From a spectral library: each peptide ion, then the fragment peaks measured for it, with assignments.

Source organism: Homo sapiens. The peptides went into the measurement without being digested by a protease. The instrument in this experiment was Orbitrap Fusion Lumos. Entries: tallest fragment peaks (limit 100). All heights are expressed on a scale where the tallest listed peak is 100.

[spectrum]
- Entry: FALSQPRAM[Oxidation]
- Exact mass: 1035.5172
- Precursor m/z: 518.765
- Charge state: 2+
mass=101.071;height=2 "imm(Q)"
mass=116.578;height=1
mass=120.081;height=32 "imm(F)"
mass=129.102;height=2
mass=131.081;height=1
mass=136.075;height=5
mass=141.356;height=1
mass=149.879;height=1
mass=157.133;height=1 "internal AL-CO"
mass=166.719;height=1
mass=167.056;height=2
mass=171.112;height=1
mass=173.128;height=2 "internal LS-CO"
mass=178.138;height=2
mass=185.128;height=1 "internal AL"
mass=191.109;height=1
mass=191.118;height=30 "a2+"
mass=201.123;height=3 "internal LS"
mass=216.097;height=2 "internal SQ"
mass=219.112;height=50 "b2+"
mass=250.321;height=1
mass=250.838;height=1
mass=257.945;height=1
mass=281.051;height=2
mass=291.195;height=2
mass=299.060;height=20
mass=300.649;height=2
mass=311.171;height=2
mass=332.196;height=7 "b3+"
mass=345.154;height=2
mass=359.027;height=3
mass=383.301;height=2
mass=401.218;height=2 "b4-H2O+"
mass=407.784;height=2
mass=415.036;height=6
mass=416.190;height=2
mass=426.245;height=15 "y4-CH4SO+"
mass=490.243;height=83 "y4+"
mass=554.302;height=3 "y5-CH4SO+"
mass=610.298;height=2
mass=618.303;height=24 "y5+"
mass=641.335;height=24 "y6-CH4SO+"
mass=687.323;height=4 "y6-H2O+"
mass=703.374;height=2
mass=705.333;height=100 "y6+"
mass=754.420;height=27 "y7-CH4SO+"
mass=763.359;height=3
mass=800.415;height=3
mass=818.418;height=77 "y7+"
mass=825.459;height=9 "y8-CH4SO+"
mass=889.454;height=11 "y8+"
Reliability: confident

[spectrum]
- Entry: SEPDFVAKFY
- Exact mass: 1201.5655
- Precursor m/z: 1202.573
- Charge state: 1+
mass=120.081;height=10 "imm(F)"
mass=129.102;height=44
mass=182.081;height=2 "y1+"
mass=185.091;height=5
mass=189.087;height=4 "a2+"
mass=200.139;height=23
mass=209.091;height=2
mass=213.087;height=65
mass=217.082;height=12 "b2+"
mass=219.149;height=6
mass=230.113;height=14
mass=231.148;height=4
mass=235.107;height=3
mass=247.143;height=9
mass=258.159;height=3
mass=263.102;height=4
mass=271.128;height=2
mass=276.170;height=6
mass=284.123;height=3
mass=299.207;height=4 "internal VAK"
mass=304.164;height=4
mass=314.133;height=2 "b3+"
mass=314.150;height=2
mass=318.180;height=6 "internal FVA"
mass=319.127;height=4
mass=324.117;height=4
mass=329.149;height=15 "y2+"
mass=329.196;height=5
mass=332.159;height=24
mass=334.175;height=2
mass=337.186;height=2
mass=344.160;height=2
mass=347.206;height=9 "internal AKF"
mass=360.154;height=100 "internal PDF"
mass=362.170;height=4 "internal DFV"
mass=377.181;height=13
mass=403.197;height=2
mass=411.150;height=17
mass=413.217;height=10
mass=428.264;height=2
mass=429.158;height=6 "b4+"
mass=431.192;height=8
mass=431.228;height=36
mass=433.208;height=2 "internal DFVA"
mass=440.217;height=2
mass=441.211;height=3
mass=443.191;height=7
mass=444.175;height=2
mass=446.275;height=9 "internal FVAK"
mass=447.187;height=4
mass=457.243;height=20 "y3+"
mass=459.223;height=42 "internal PDFV"
mass=463.217;height=2
mass=471.186;height=4
mass=485.239;height=2
mass=489.197;height=2 "internal EPDF"
mass=502.224;height=2
mass=502.264;height=19
mass=512.210;height=2
mass=512.249;height=3
mass=528.241;height=2
mass=528.281;height=11 "y4+"
mass=530.222;height=6
mass=530.260;height=20 "internal PDFVA"
mass=540.206;height=2
mass=542.261;height=2
mass=543.243;height=2
mass=546.255;height=2
mass=548.233;height=9 "a5+"
mass=558.218;height=24 "b5-H2O+"
mass=570.253;height=2
mass=575.332;height=3
mass=576.228;height=28 "b5+"
mass=588.268;height=1
mass=593.342;height=4
mass=599.278;height=2
mass=602.247;height=1
mass=611.282;height=1
mass=617.292;height=2
mass=627.347;height=3 "y5+"
mass=629.291;height=2
mass=630.275;height=2
mass=639.277;height=3
mass=647.306;height=5 "a6+"
mass=657.287;height=15 "b6-H2O+"
mass=658.355;height=10 "internal PDFVAK"
mass=675.297;height=11 "b6+"
mass=700.329;height=2
mass=718.339;height=2 "a7+"
mass=728.321;height=5 "b7-H2O+"
mass=746.330;height=4 "b7+"
mass=777.429;height=2
mass=787.412;height=12
mass=805.421;height=6
mass=986.497;height=5 "y8+"
mass=993.504;height=1 "a9+"
mass=1003.486;height=12 "b9-H2O+"
mass=1021.500;height=11 "b9+"
mass=1122.264;height=1
mass=1184.562;height=2 "p-H2O+"
Reliability: confident

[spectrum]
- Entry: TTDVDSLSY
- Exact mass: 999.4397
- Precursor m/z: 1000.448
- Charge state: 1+
mass=101.062;height=2
mass=103.274;height=3
mass=104.960;height=3
mass=107.505;height=3
mass=108.574;height=3
mass=112.862;height=3
mass=115.563;height=3
mass=127.393;height=3
mass=127.809;height=4
mass=129.610;height=3
mass=133.523;height=3
mass=159.808;height=4
mass=171.075;height=8
mass=172.501;height=3
mass=175.107;height=19 "a2+"
mass=177.335;height=7
mass=185.091;height=20
mass=187.107;height=29
mass=201.123;height=19
mass=203.066;height=11
mass=203.102;height=25 "b2+"
mass=210.907;height=6
mass=215.102;height=41
mass=215.140;height=7
mass=217.081;height=22
mass=228.467;height=7
mass=237.135;height=8
mass=250.078;height=6
mass=266.383;height=7
mass=269.113;height=24 "y2+"
mass=270.144;height=9 "internal SLS-H2O"
mass=274.918;height=5
mass=280.164;height=15
mass=284.123;height=12 "internal VDS-H2O"
mass=285.132;height=5
mass=286.103;height=8
mass=288.154;height=13 "internal SLS"
mass=292.319;height=7
mass=298.139;height=32 "internal TDV-H2O"
mass=300.118;height=64
mass=302.134;height=12 "internal VDS"
mass=316.150;height=26 "internal TDV"
mass=318.129;height=100 "b3+"
mass=330.128;height=27 "internal DVD"
mass=352.036;height=8
mass=357.329;height=10
mass=358.362;height=8
mass=368.299;height=8
mass=369.139;height=10
mass=371.191;height=12
mass=378.304;height=9
mass=385.170;height=14
mass=386.192;height=16
mass=387.151;height=10
mass=389.202;height=29 "a4+"
mass=399.150;height=21
mass=399.186;height=23 "b4-H2O+"
mass=413.165;height=18
mass=417.161;height=16 "internal DVDS"
mass=417.199;height=23 "b4+"
mass=431.176;height=32 "internal TDVD"
mass=439.030;height=8
mass=439.416;height=9
mass=440.578;height=9
mass=441.195;height=11
mass=482.225;height=17
mass=484.167;height=11
mass=496.202;height=11
mass=500.236;height=11
mass=502.178;height=10
mass=506.865;height=9
mass=512.233;height=12
mass=514.212;height=14 "b5-H2O+"
mass=532.223;height=11 "b5+"
mass=542.824;height=9
mass=581.292;height=14
mass=583.234;height=13
mass=597.252;height=12
mass=599.671;height=9
mass=599.872;height=9
mass=600.287;height=18
mass=601.247;height=17 "b6-H2O+"
mass=615.264;height=17
mass=619.258;height=10 "b6+"
mass=694.304;height=11
mass=696.317;height=20
mass=714.333;height=12 "b7-H2O+"
mass=768.596;height=12
mass=876.452;height=11
mass=942.970;height=12
Reliability: confident

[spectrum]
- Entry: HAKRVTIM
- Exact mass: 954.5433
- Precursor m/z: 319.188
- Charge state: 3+
mass=102.055;height=1
mass=104.053;height=8 "imm(M)"
mass=110.071;height=39 "imm(H)"
mass=120.081;height=1
mass=129.102;height=9
mass=132.101;height=3
mass=133.032;height=16
mass=136.087;height=1
mass=138.066;height=1
mass=150.058;height=23 "y1+"
mass=162.973;height=1
mass=162.998;height=2
mass=180.984;height=1
mass=181.108;height=8 "a2+"
mass=183.112;height=1
mass=187.143;height=1
mass=191.799;height=1
mass=195.006;height=1
mass=198.123;height=1
mass=203.139;height=1
mass=209.092;height=4
mass=209.103;height=10 "b2+"
mass=216.474;height=1
mass=222.478;height=3
mass=223.165;height=1
mass=224.996;height=7
mass=226.118;height=2
mass=241.012;height=1
mass=245.497;height=1
mass=248.493;height=1
mass=254.168;height=5
mass=258.928;height=2
mass=288.935;height=2
mass=289.691;height=2
mass=296.195;height=2
mass=296.687;height=3 "b5++"
mass=297.510;height=2
mass=308.208;height=3
mass=342.236;height=3
mass=346.718;height=3
mass=355.723;height=4
mass=364.760;height=4
mass=367.207;height=2
mass=381.741;height=2
mass=403.753;height=3 "b7++"
mass=404.257;height=4
mass=441.330;height=1
mass=457.326;height=1
mass=467.307;height=3
mass=469.323;height=2
mass=472.323;height=6
mass=484.333;height=1
mass=485.320;height=2 "internal KRVT"
mass=487.335;height=3
mass=493.297;height=9 "b4+"
mass=500.353;height=1
mass=502.347;height=2
mass=526.379;height=1
mass=527.342;height=2
mass=528.361;height=4
mass=538.345;height=5
mass=552.397;height=1
mass=556.356;height=5
mass=564.371;height=11
mass=570.407;height=5
mass=573.383;height=4
mass=580.389;height=2
mass=597.416;height=4
mass=598.404;height=5
mass=600.418;height=19
mass=620.212;height=1
mass=622.388;height=1
mass=625.415;height=2
mass=641.444;height=27
mass=645.396;height=1
mass=649.387;height=13
mass=649.422;height=3
mass=665.419;height=19 "a6+"
mass=669.439;height=8
mass=675.404;height=40 "b6-H2O+"
mass=693.414;height=28 "b6+"
mass=711.463;height=3
mass=728.515;height=2
mass=729.470;height=5
mass=733.480;height=5
mass=734.475;height=9
mass=738.496;height=6
mass=760.489;height=7
mass=770.484;height=7
mass=778.502;height=100
mass=788.487;height=4 "b7-H2O+"
mass=796.550;height=7
mass=816.518;height=9
mass=825.526;height=10
mass=830.432;height=1
mass=837.013;height=1
mass=842.555;height=15
mass=907.542;height=22
mass=917.902;height=1
mass=932.127;height=1
Reliability: confident

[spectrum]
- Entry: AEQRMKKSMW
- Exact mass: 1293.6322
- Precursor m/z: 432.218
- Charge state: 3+
mass=120.081;height=5
mass=129.102;height=17
mass=130.065;height=5
mass=132.081;height=2
mass=136.076;height=2
mass=144.080;height=1
mass=146.060;height=4
mass=155.081;height=7
mass=159.092;height=22 "imm(W)"
mass=170.060;height=1
mass=171.091;height=1
mass=173.092;height=22 "a2+"
mass=180.113;height=2
mass=188.070;height=67
mass=191.085;height=4 "internal SM-CO"
mass=201.087;height=9 "b2+"
mass=205.097;height=26 "y1+"
mass=219.080;height=2 "internal SM"
mass=240.134;height=3
mass=241.118;height=1
mass=249.123;height=5
mass=251.150;height=4
mass=268.140;height=1
mass=277.117;height=2
mass=285.166;height=3 "internal QR"
mass=319.138;height=1
mass=328.165;height=2
mass=336.137;height=4 "y2+"
mass=347.173;height=1 "internal KSM"
mass=402.870;height=3
mass=425.238;height=1
mass=436.739;height=8 "b7++"
mass=485.247;height=7 "b4+"
mass=538.773;height=7 "y8-H2O++"
mass=540.287;height=2
mass=544.302;height=6 "internal QRMK"
mass=548.284;height=4
mass=551.264;height=5 "y4+"
mass=560.328;height=5
mass=603.798;height=5
mass=611.814;height=8
mass=616.286;height=5 "b5+"
mass=633.311;height=5
mass=654.387;height=2
mass=672.398;height=8
mass=673.344;height=4
mass=679.359;height=3 "y5+"
mass=689.372;height=4
mass=741.418;height=1
mass=744.382;height=13 "b6+"
mass=759.428;height=2
mass=761.404;height=5
mass=783.428;height=1
mass=784.421;height=2
mass=801.441;height=6
mass=810.401;height=2 "y6+"
mass=814.469;height=10
mass=818.414;height=4
mass=842.464;height=9
mass=854.460;height=9 "b7-H2O+"
mass=870.460;height=2
mass=872.479;height=7 "b7+"
mass=890.469;height=26
mass=908.478;height=7
mass=910.490;height=7
mass=923.487;height=8
mass=943.513;height=9
mass=959.502;height=15 "b8+"
mass=962.455;height=2
mass=965.483;height=15
mass=971.505;height=6
mass=997.527;height=7
mass=1001.500;height=12
mass=1006.535;height=1
mass=1014.550;height=55
mass=1019.506;height=25
mass=1024.533;height=2
mass=1037.525;height=8
mass=1042.546;height=23
mass=1048.551;height=16
mass=1072.537;height=12 "b9-H2O+"
mass=1077.532;height=23 "y8-NH3+"
mass=1090.548;height=54 "b9+"
mass=1094.523;height=5
mass=1094.558;height=84 "y8+"
mass=1108.559;height=19
mass=1155.607;height=5
mass=1160.571;height=4
mass=1165.580;height=5
mass=1175.582;height=3
mass=1177.592;height=9
mass=1188.566;height=10
mass=1205.585;height=62 "y9-H2O+"
mass=1217.598;height=14
mass=1222.618;height=19
mass=1223.603;height=100 "y9+"
mass=1234.584;height=1
mass=1234.620;height=5
mass=1248.630;height=27
mass=1294.636;height=69 "p+"
Reliability: confident